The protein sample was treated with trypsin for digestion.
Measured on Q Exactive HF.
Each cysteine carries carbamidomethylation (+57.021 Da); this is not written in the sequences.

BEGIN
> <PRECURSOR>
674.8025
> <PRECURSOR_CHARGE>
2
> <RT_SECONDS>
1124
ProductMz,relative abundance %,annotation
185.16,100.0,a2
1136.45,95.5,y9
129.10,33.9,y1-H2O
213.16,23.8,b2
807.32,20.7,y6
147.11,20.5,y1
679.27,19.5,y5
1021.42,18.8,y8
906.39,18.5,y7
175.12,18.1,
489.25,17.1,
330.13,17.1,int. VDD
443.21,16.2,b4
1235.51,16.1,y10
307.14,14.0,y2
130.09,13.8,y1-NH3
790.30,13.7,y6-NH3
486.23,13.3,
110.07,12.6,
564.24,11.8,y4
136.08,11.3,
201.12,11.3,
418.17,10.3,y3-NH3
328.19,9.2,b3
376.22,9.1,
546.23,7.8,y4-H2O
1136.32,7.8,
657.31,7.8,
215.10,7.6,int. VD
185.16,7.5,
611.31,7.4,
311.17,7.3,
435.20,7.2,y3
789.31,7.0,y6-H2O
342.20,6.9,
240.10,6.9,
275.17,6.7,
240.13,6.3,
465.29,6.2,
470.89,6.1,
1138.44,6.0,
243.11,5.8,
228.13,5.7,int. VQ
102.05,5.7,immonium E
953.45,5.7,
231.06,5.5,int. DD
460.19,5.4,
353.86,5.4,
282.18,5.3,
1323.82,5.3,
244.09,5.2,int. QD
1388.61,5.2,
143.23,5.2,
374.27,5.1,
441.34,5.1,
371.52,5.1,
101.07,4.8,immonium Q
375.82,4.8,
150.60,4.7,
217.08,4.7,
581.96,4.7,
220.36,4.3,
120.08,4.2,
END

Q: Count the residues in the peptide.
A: 11 residues long.

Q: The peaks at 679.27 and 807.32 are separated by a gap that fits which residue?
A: The gap comes to 128.05. The residue that fits is glutamine (Q), residue mass 128.06.

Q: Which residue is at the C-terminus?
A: K, that is, lysine.

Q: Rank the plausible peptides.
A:
1. IVDDVQDEQCK: probable, 90%